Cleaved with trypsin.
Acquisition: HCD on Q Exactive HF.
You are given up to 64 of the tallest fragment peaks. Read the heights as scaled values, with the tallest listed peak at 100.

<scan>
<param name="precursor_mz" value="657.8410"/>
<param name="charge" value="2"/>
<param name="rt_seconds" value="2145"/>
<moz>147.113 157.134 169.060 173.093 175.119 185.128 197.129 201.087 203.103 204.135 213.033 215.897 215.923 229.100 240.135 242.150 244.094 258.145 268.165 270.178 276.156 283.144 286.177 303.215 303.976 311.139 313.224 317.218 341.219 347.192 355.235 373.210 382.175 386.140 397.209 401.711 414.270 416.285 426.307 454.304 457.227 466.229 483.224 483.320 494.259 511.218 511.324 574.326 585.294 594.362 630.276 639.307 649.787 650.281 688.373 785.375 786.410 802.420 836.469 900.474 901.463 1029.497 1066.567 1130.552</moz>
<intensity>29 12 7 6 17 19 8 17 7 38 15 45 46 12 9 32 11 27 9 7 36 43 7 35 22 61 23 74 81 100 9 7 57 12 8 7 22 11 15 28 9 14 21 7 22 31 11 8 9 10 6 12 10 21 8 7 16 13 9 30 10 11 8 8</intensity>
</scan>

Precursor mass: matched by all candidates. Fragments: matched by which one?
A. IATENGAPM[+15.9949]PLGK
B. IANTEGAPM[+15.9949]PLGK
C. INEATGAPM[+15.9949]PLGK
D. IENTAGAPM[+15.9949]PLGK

A, peptide IATENGAPM[+15.9949]PLGK.

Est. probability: 99%
Labelled peaks: [(147.113, "y1"), (157.134, "a2"), (185.128, "b2"), (204.135, "y2"), (268.165, "b3-H2O"), (286.177, "b3"), (317.218, "y3"), (397.209, "b4-H2O"), (414.270, "y4"), (594.362, "y6-CH4SO"), (639.307, "b7-H2O"), (786.410, "y8"), (900.474, "y9"), (1029.497, "y10"), (1130.552, "y11")]